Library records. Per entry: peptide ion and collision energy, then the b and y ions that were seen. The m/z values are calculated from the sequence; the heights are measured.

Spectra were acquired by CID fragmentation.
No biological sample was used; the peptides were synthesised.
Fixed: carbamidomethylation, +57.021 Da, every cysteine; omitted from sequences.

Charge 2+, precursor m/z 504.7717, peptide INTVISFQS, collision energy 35
[228.134,23] b2
[234.108,68] y2
[329.182,7] b3
[381.177,149] y3
[428.250,147] b4
[468.209,999] y4
[541.334,444] b5
[581.293,419] y5
[628.366,75] b6
[680.361,5] y6
[775.435,26] b7
[781.409,11] y7
[895.452,3] y8
[903.493,91] b8

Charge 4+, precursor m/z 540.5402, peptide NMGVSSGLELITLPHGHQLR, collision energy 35
[175.119,2] y1
[185.112,8] y4³⁺
[204.119,1] y5³⁺
[246.091,96] b2
[277.164,3] y4²⁺
[282.156,6] y7³⁺
[288.203,4] y2
[303.112,36] b3
[305.675,1] y5²⁺
[374.204,40] y6²⁺
[391.228,28] y10³⁺
[402.181,83] b4
[416.262,7] y3
[422.730,134] y7²⁺
[428.923,115] y11³⁺
[471.937,36] y12³⁺
[479.272,117] y8²⁺
[489.213,21] b5
[509.632,19] y13³⁺
[528.639,70] y14³⁺
[529.796,769] y9²⁺
[553.320,9] y4
[557.649,25] y15³⁺
[576.245,17] b6
[581.966,4] b17³⁺
[586.338,777] y10²⁺
[586.660,777] y16³⁺
[619.683,77] y17³⁺
[633.266,113] b7
[638.690,999] y18³⁺
[642.880,325] y11²⁺
[662.347,1] b19³⁺
[682.370,10] y19³⁺
[707.402,160] y12²⁺
[746.350,37] b8
[747.401,12] y6
[775.406,6] b15²⁺
[792.454,39] y14²⁺
[835.970,37] y15²⁺
[844.454,4] y7
[872.446,5] b17²⁺
[875.393,171] b9
[879.487,106] y16²⁺
[957.531,14] y18²⁺
[957.538,14] y8
[988.477,82] b10
[1202.609,3] b12
[1315.693,1] b13

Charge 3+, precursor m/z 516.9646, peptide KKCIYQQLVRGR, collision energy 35
[175.119,37] y1
[194.624,3] y3²⁺
[209.118,2] b3²⁺
[232.140,14] y2
[244.159,6] y4²⁺
[257.197,19] b2
[300.701,6] y5²⁺
[347.191,5] b5²⁺
[364.730,9] y6²⁺
[388.242,13] y3
[411.221,16] b6²⁺
[417.228,12] b3
[428.759,17] y7²⁺
[487.310,27] y4
[510.291,152] y8²⁺
[530.312,11] b4
[566.833,92] y9²⁺
[581.326,9] b9²⁺
[600.394,11] y5
[646.848,999] y10²⁺
[659.377,21] b10²⁺
[693.375,15] b5
[710.896,956] y11²⁺
[728.453,7] y6
[821.434,7] b6
[856.511,5] y7
[949.492,1] b7
[1062.576,2] b8
[1132.659,1] y9
[1161.645,1] b9

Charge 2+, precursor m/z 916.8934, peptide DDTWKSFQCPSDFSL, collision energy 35
[332.109,27] b3
[366.202,23] y3
[440.695,7] b7²⁺
[481.229,16] y4
[504.725,21] b8²⁺
[518.188,89] b4
[568.261,14] y5
[584.740,21] b9²⁺
[633.266,12] b10²⁺
[646.283,61] b5
[658.303,9] y11²⁺
[665.314,902] y6
[733.315,85] b6
[734.296,165] b12²⁺
[751.343,211] y12²⁺
[801.867,58] y13²⁺
[807.830,234] b13²⁺
[825.345,652] y7
[851.346,999] b14²⁺
[880.384,165] b7
[953.403,133] y8
[1008.442,579] b8
[1100.472,93] y9
[1168.473,819] b9
[1187.504,307] y10
[1265.526,27] b10
[1315.599,107] y11
[1352.558,58] b11
[1467.584,108] b12
[1501.678,16] y12
[1602.726,1] y13
[1614.653,33] b13

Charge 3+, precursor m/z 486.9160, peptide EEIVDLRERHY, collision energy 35
[160.074,1] y2²⁺
[182.081,27] y1
[238.124,13] y3²⁺
[259.092,9] b2
[302.646,1] y4²⁺
[319.140,6] y2
[372.177,7] b3
[380.696,19] y5²⁺
[428.232,1] b7²⁺
[475.241,94] y3
[492.753,1] b8²⁺
[494.752,999] y7²⁺
[544.286,938] y8²⁺
[570.804,3] b9²⁺
[586.272,41] b5
[600.828,434] y9²⁺
[604.284,7] y4
[639.333,75] b10²⁺
[665.349,6] y10²⁺
[699.356,1] b6
[760.385,1] y5
[855.457,1] b7
[873.469,1] y6
[984.500,1] b8
[988.496,1] y7